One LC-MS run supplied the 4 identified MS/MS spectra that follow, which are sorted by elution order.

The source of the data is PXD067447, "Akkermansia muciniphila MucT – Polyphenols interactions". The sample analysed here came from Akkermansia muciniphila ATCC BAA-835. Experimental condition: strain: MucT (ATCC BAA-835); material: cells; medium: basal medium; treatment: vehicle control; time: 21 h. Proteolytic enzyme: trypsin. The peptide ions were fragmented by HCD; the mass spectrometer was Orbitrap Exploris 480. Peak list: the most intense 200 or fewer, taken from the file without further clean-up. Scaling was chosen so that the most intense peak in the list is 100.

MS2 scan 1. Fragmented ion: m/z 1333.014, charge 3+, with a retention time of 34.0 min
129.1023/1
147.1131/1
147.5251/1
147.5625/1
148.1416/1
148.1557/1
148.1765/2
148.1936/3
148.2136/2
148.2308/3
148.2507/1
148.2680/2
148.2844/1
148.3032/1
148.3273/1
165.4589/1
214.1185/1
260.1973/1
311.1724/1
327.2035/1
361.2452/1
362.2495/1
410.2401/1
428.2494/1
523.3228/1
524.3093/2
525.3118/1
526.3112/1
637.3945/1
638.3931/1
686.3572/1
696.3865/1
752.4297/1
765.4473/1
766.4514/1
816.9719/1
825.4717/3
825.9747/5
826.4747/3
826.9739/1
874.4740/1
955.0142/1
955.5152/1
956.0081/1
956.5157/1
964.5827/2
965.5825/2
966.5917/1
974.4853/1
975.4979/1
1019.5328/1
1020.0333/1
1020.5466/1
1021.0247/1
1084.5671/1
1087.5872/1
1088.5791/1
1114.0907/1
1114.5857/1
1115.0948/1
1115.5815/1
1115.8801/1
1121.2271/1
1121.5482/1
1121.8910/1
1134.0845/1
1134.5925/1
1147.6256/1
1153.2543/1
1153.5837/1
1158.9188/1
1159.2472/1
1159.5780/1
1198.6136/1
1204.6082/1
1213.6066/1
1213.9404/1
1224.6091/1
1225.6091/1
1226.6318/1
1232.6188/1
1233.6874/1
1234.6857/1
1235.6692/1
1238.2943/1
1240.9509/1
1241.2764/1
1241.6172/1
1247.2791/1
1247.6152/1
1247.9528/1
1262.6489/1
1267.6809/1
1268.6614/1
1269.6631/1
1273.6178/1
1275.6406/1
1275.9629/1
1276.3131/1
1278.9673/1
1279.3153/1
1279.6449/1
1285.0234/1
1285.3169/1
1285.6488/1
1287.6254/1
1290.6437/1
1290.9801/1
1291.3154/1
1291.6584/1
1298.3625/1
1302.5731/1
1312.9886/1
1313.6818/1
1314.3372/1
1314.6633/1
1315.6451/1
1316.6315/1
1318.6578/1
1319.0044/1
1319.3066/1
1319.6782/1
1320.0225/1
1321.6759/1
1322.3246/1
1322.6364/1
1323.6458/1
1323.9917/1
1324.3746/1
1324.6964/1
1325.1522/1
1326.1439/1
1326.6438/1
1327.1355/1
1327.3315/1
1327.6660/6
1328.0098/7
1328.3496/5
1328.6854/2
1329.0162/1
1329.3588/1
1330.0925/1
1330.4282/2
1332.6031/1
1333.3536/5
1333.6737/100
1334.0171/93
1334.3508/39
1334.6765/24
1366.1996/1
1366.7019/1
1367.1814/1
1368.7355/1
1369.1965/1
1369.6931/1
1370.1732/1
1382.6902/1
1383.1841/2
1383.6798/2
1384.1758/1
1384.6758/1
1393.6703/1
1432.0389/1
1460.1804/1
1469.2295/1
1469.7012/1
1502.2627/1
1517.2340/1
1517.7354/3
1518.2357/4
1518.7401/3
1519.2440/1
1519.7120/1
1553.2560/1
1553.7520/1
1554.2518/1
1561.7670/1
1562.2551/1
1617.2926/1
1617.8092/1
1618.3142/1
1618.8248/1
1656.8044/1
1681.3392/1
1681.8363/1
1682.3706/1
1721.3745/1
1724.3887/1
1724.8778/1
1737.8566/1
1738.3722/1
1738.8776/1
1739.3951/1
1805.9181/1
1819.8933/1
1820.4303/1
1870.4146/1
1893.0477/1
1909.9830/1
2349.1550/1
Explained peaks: 147.1131 y1 +K | 260.1973 y2 +L | 361.2452 y3 +T | 524.3093 y4 +Y | 637.3945 y5 +I | 765.4473 y6 +Q | 964.5827 y8 +AK | 1233.6874 y11 +PGD | 825.4717 y14 2+ +FRI | 955.0142 y17 2+ +GSD | 1019.5328 y18 2+ +E | 214.1185 b2 +VN | 327.2035 b3 +L | 428.2494 b4 +T | 1267.6809 b12 | 1368.7355 b13 +T | 1326.1439 b24 2+ | 1382.6902 b25 2+ +I | 1517.2340 b28 2+ +PGD | 129.1023 y1-H2O | 816.9719 y14-NH3 2+ | 874.4740 y15-NH3 2+ | 1262.6489 y22-H2O 2+ | 410.2401 b4-H2O | 523.3228 b5-H2O | 696.3865 b7-NH3 | 752.4297 b8-H2O | 1327.3315 parent-NH3 3+ | 362.2495 y3 iso1 | 525.3118 y4 iso1 | 526.3112 y4 iso2 | 638.3931 y5 iso1 | 766.4514 y6 iso1 | 825.9747 y14 2+ iso1 | 826.4747 y14 2+ iso2 | 826.9739 y14 2+ iso3 | 955.5152 y17 2+ iso1 | 965.5825 y8 iso1 | 966.5917 y8 iso2 | 1020.0333 y18 2+ iso1 | 1234.6857 y11 iso1 | 1326.6438 b24 2+ iso1 | 1327.1355 b24 2+ iso2
Candidate peptides:
1. VNLTITAGPERDTSFEVEEGSDFRIPGDAKQIYTLK (confidence 90%)
Modified residues: none | Calculated mass: 3996.0116 Da | Order not fixed by the main ion series: V1-N2, I5-D12, S14-E18, G20-D22, F23-R24, P26-D28, A29-K30

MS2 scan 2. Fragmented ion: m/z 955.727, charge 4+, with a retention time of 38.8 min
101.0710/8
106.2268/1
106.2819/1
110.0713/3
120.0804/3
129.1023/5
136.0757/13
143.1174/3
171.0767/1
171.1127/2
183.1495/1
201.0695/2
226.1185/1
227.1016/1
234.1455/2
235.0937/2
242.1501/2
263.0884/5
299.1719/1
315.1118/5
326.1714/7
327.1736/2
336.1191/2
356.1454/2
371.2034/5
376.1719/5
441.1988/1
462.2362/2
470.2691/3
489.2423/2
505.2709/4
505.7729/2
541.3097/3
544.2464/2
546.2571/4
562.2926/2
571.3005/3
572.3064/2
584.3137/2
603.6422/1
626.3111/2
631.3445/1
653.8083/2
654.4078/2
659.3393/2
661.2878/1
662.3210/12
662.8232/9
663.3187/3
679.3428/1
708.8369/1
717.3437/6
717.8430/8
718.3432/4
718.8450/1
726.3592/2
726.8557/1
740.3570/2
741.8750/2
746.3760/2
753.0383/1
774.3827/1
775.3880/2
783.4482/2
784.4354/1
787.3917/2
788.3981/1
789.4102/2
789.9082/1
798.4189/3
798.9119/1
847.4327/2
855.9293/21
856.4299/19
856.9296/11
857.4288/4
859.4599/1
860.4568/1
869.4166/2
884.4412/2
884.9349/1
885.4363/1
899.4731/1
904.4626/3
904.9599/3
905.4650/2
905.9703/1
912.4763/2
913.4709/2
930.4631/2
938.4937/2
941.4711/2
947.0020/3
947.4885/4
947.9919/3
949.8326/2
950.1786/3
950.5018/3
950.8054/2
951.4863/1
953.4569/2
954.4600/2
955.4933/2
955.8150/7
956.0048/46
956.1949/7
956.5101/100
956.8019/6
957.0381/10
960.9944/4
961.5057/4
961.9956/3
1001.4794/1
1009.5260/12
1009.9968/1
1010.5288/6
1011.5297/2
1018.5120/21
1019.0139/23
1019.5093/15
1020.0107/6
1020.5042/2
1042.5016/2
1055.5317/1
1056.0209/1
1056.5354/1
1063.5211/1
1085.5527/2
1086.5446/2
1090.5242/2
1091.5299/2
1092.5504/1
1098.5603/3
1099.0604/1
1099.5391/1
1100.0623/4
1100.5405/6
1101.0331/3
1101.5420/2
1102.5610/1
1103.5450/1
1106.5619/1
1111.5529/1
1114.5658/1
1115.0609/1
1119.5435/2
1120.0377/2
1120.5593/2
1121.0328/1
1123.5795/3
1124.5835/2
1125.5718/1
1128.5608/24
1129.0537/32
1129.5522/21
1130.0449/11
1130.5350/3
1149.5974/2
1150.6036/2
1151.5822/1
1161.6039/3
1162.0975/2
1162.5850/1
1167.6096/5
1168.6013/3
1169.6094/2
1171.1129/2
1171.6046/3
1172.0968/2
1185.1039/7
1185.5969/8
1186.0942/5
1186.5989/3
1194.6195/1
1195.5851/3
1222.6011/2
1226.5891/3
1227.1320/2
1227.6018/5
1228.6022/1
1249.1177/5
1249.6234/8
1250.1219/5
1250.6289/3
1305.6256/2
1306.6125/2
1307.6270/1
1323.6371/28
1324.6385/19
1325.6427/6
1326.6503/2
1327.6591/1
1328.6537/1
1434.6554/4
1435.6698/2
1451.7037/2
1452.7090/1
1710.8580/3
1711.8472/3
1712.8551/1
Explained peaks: 234.1455 y2 +SK | 371.2034 y3 +H | 470.2691 y4 +V | 541.3097 y5 +A | 654.4078 y6 +L | 783.4482 y7 +E | 912.4763 y8 +E | 1009.5260 y9 +P | 505.2709 y9 2+ | 1123.5795 y10 +N | 562.2926 y10 2+ | 1226.5891 y11 +C | 1323.6371 y12 +P | 662.3210 y12 2+ | 1451.7037 y13 +Q | 726.3592 y13 2+ | 1055.5317 y19 2+ | 263.0884 b2 +MM | 376.1719 b3 +I | 626.3111 b5 +IH | 740.3570 b6 +N | 1167.6096 b10 | 584.3137 b10 2+ | 741.8750 b13 2+ +PMS | 798.4189 b14 2+ +L | 1710.8580 b15 +D | 855.9293 b15 2+ | 904.4626 b16 2+ +P | 960.9944 b17 2+ +L | 1018.5120 b18 2+ +D | 679.3428 b18 3+ | 1100.0623 b19 2+ +Y | 1128.5608 b20 2+ +G | 1185.1039 b21 2+ +I | 1249.1177 b22 2+ +Q | 129.1023 y1-H2O | 1106.5619 y10-NH3 | 1305.6256 y12-H2O | 1306.6125 y12-NH3 | 653.8083 y12-NH3 2+ | 1434.6554 y13-NH3 | 717.3437 y13-H2O 2+ | 717.8430 y13-NH3 2+ | 774.3827 y14-NH3 2+ | 884.4412 y16-NH3 2+ | 1149.5974 b10-H2O | 1150.6036 b10-NH3 | 789.4102 b14-H2O 2+ | 847.4327 b15-NH3 2+ | 1009.9968 b18-NH3 2+ | 1119.5435 b20-H2O 2+ | 235.0937 a2 | 951.4863 parent-NH3 4+ | 143.1174 internal GI-CO | 171.1127 internal GI | 201.0695 internal PC | 226.1185 internal QP | 227.1016 internal PE | 242.1501 internal IQ | 299.1719 internal GIQ | 315.1118 internal PCN | 326.1714 internal LDP | 336.1191 internal DYG | 356.1454 internal PEE | 441.1988 internal DPLD | 462.2362 internal YGIQ | 544.2464 internal PMSLD | 546.2571 internal PLDYG | 659.3393 internal PLDYGI | 101.0710 Imm-Q | 110.0713 Imm-H | 136.0757 Imm-Y | 327.1736 internal LDP iso1 | 505.7729 y9 2+ iso1 | 662.8232 y12 2+ iso1 | 663.3187 y12 2+ iso2 | 718.3432 y13-NH3 2+ iso1 | 718.8450 y13-NH3 2+ iso2 | 726.8557 y13 2+ iso1 | 789.9082 b14-H2O 2+ iso1 | 856.4299 b15 2+ iso1 | 856.9296 b15 2+ iso2 | 857.4288 b15 2+ iso3 | 884.9349 y16-NH3 2+ iso1 | 885.4363 y16-NH3 2+ iso2 | 904.9599 b16 2+ iso1 | 905.4650 b16 2+ iso2 | 905.9703 b16 2+ iso3 | 1010.5288 y9 iso1 | 1011.5297 y9 iso2 | 1019.0139 b18 2+ iso1 | 1019.5093 b18 2+ iso2 | 1020.0107 b18 2+ iso3 | 1120.0377 b20-H2O 2+ iso1 | 1124.5835 y10 iso1 | 1129.0537 b20 2+ iso1 | 1129.5522 b20 2+ iso2 | 1130.0449 b20 2+ iso3 | 1185.5969 b21 2+ iso1 | 1186.0942 b21 2+ iso2 | 1186.5989 b21 2+ iso3 | 1249.6234 b22 2+ iso1 | 1250.1219 b22 2+ iso2 | 1250.6289 b22 2+ iso3 | 1307.6270 y12-NH3 iso1 | 1324.6385 y12 iso1 | 1325.6427 y12 iso2 | 1326.6503 y12 iso3 | 1435.6698 y13-NH3 iso1 | 1452.7090 y13 iso1 | 1711.8472 b15 iso1 | 1712.8551 b15 iso2
Candidate peptides:
1. MMIIHNGRLTPMSLDPLDYGIQPCNPEELAVHSK (confidence 99%)
Modified residues: none | Calculated mass: 3818.8616 Da | Order not fixed by the main ion series: I4-H5, G7-T10, P11-S13, S33-K34

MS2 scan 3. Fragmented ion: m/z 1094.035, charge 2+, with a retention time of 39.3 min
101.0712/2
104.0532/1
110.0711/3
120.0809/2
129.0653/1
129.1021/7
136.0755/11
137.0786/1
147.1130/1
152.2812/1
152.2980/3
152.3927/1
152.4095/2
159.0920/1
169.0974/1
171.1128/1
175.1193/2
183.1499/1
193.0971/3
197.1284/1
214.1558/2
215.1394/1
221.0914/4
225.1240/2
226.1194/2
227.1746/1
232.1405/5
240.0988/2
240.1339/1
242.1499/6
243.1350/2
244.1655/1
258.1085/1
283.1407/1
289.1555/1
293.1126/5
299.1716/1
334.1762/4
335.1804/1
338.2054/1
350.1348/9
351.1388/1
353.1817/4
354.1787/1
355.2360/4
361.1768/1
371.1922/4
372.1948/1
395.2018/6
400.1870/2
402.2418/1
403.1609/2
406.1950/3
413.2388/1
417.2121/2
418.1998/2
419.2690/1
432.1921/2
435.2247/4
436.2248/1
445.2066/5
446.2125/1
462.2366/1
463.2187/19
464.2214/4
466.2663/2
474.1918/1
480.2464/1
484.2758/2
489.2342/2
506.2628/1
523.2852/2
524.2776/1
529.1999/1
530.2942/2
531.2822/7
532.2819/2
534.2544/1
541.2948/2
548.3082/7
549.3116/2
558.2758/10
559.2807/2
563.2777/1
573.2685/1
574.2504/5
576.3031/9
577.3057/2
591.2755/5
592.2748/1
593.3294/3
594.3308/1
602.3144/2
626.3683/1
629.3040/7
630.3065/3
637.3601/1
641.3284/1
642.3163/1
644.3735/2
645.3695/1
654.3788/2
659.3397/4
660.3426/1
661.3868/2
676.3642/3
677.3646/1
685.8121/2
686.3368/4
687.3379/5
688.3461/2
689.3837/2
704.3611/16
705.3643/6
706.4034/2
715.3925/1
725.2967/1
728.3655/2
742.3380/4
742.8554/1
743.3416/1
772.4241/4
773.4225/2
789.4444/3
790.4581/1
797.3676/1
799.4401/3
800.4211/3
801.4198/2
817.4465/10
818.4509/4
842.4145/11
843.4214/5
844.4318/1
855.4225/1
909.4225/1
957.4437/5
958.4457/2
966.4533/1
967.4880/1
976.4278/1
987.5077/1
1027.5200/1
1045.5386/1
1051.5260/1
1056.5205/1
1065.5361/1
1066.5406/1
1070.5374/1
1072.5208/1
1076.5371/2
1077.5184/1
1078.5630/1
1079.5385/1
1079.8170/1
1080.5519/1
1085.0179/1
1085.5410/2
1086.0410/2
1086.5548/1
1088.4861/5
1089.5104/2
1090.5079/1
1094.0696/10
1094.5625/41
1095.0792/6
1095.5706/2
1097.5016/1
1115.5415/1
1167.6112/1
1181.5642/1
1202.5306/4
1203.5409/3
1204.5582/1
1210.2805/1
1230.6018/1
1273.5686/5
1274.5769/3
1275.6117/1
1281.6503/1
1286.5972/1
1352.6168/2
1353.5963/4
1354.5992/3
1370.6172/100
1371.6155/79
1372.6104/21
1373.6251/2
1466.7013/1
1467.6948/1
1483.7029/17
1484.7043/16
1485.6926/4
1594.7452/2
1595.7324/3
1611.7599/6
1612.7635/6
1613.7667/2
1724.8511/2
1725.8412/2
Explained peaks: 175.1193 y1 +R | 232.1405 y2 +G | 395.2018 y3 +Y | 629.3040 y5 +AY | 842.4145 y7 +NV | 957.4437 y8 +D | 1088.4861 y9 +M | 1202.5306 y10 +N | 1273.5686 y11 +A | 1370.6172 y12 +P | 685.8121 y12 2+ | 1483.7029 y13 +L | 1611.7599 y14 +Q | 1724.8511 y15 +L | 171.1128 b2 +LG | 334.1762 b3 +Y | 463.2187 b4 +E | 576.3031 b5 +L | 704.3611 b6 +Q | 817.4465 b7 +L | 1352.6168 y12-H2O | 1353.5963 y12-NH3 | 1594.7452 y14-NH3 | 445.2066 b4-H2O | 687.3379 b6-NH3 | 799.4401 b7-H2O | 800.4211 b7-NH3 | 435.2247 a4 | 548.3082 a5 | 676.3642 a6 | 1085.0179 parent-H2O 2+ | 169.0974 internal PA | 193.0971 internal GY-CO | 214.1558 internal LQ-CO | 215.1394 internal EL-CO | 221.0914 internal GY | 225.1240 internal EL-H2O | 242.1499 internal LQ | 243.1350 internal EL | 283.1407 internal PAN | 293.1126 internal YE | 350.1348 internal GYE | 353.1817 internal ELQ-H2O | 355.2360 internal LQL | 371.1922 internal ELQ | 406.1950 internal YEL | 484.2758 internal ELQL | 534.2544 internal YELQ | 101.0712 Imm-Q | 104.0532 Imm-M | 136.0755 Imm-Y | 137.0786 Imm-Y iso1 | 335.1804 b3 iso1 | 351.1388 internal GYE iso1 | 372.1948 internal ELQ iso1 | 436.2248 a4 iso1 | 446.2125 b4-H2O iso1 | 464.2214 b4 iso1 | 549.3116 a5 iso1 | 577.3057 b5 iso1 | 630.3065 y5 iso1 | 677.3646 a6 iso1 | 688.3461 b6-NH3 iso1 | 705.3643 b6 iso1 | 801.4198 b7-NH3 iso1 | 818.4509 b7 iso1 | 843.4214 y7 iso1 | 844.4318 y7 iso2 | 958.4457 y8 iso1 | 1203.5409 y10 iso1 | 1274.5769 y11 iso1 | 1354.5992 y12-NH3 iso1 | 1371.6155 y12 iso1 | 1372.6104 y12 iso2 | 1373.6251 y12 iso3 | 1484.7043 y13 iso1 | 1612.7635 y14 iso1 | 1613.7667 y14 iso2 | 1725.8412 y15 iso1
Candidate peptides:
1. LGYELQLPANMDNVAYYGR (confidence 99%)
Modified residues: none | Calculated mass: 2186.0466 Da | Order not fixed by the main ion series: L1-G2, N13-V14, A15-Y16

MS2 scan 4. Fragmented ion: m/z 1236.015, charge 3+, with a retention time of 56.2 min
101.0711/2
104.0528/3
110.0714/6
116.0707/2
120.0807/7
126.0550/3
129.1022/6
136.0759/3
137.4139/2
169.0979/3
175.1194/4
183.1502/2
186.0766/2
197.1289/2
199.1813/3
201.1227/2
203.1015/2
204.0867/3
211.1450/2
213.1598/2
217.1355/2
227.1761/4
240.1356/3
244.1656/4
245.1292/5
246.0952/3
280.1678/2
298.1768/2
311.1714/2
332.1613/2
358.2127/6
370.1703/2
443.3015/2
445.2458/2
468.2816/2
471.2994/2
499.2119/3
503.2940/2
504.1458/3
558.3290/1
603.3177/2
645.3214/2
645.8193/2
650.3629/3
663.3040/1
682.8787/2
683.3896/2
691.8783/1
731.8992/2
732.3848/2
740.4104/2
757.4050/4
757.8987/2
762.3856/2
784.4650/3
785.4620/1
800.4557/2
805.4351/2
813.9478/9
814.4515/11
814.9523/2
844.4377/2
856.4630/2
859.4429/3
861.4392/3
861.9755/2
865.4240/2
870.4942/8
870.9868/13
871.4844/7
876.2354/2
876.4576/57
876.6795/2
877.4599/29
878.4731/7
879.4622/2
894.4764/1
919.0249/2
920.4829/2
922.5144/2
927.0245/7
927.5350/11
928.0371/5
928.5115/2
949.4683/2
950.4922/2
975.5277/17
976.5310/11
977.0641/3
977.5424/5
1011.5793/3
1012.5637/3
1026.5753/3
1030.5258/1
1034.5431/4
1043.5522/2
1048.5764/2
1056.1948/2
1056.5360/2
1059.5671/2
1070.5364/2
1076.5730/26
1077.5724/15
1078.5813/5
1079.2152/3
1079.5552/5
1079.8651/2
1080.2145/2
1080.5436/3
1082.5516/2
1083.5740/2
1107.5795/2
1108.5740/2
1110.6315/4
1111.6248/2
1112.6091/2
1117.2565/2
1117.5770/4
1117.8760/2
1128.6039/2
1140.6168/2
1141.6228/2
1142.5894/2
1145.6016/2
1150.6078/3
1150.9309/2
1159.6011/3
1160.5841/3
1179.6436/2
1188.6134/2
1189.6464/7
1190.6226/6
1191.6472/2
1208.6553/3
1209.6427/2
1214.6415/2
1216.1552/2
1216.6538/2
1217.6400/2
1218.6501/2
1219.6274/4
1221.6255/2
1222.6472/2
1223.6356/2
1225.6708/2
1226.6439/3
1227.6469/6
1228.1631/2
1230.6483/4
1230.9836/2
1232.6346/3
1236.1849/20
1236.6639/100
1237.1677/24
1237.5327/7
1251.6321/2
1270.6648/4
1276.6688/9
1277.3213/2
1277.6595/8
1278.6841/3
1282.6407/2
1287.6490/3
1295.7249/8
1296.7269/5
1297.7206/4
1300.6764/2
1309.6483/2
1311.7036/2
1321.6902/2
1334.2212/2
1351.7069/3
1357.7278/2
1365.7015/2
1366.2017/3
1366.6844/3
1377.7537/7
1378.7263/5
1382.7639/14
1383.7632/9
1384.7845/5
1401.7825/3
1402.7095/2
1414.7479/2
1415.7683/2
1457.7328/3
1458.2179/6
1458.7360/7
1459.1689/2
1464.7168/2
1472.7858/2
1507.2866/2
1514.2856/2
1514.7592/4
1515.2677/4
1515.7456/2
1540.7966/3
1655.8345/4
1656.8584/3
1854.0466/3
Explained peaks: 175.1194 y1 +R | 503.2940 y4 +TNL | 650.3629 y5 +F | 876.4576 y7 +PE | 975.5277 y8 +V | 1076.5730 y9 +T | 1189.6464 y10 +I | 1276.6688 y11 +S | 1377.7537 y12 +T | 1540.7966 y13 +Y | 1655.8345 y14 +D | 227.1761 b2 +II | 683.3896 b6 | 1011.5793 b9 +TAR | 1110.6315 b10 +V | 1295.7249 b12 +NA | 1382.7639 b13 +S | 691.8783 b13 2+ | 740.4104 b14 2+ +P | 813.9478 b15 2+ +F | 870.4942 b16 2+ +L | 927.0245 b17 2+ +I | 1415.7683 b26 2+ | 762.3856 y6-NH3 | 859.4429 y7-NH3 | 1059.5671 y9-NH3 | 1278.6841 b12-NH3 | 682.8787 b13-H2O 2+ | 731.8992 b14-NH3 2+ | 805.4351 b15-NH3 2+ | 861.9755 b16-NH3 2+ | 1357.7278 b25-NH3 2+ | 199.1813 a2 | 197.1289 internal VP | 201.1227 internal SI | 213.1598 internal IV | 217.1355 internal PF-CO | 245.1292 internal PF | 280.1678 internal TVP-H2O | 298.1768 internal TVP | 332.1613 internal SPF | 358.2127 internal PFL | 370.1703 internal NASP | 445.2458 internal SPFL | 471.2994 internal PFLI | 120.0807 Imm-F | 136.0759 Imm-Y | 814.4515 b15 2+ iso1 | 814.9523 b15 2+ iso2 | 877.4599 y7 iso1 | 976.5310 y8 iso1 | 977.5424 y8 iso2 | 1077.5724 y9 iso1 | 1078.5813 y9 iso2 | 1296.7269 b12 iso1 | 1297.7206 b12 iso2 | 1383.7632 b13 iso1
Candidate peptides:
1. IIIDDLTARVNASPFLIVVDYTSITVPEFTNLR (confidence 99%)
Modified residues: none | Calculated mass: 3705.0029 Da | Order not fixed by the main ion series: I3-L6, T7-R9, N11-A12, P27-E28, T30-L32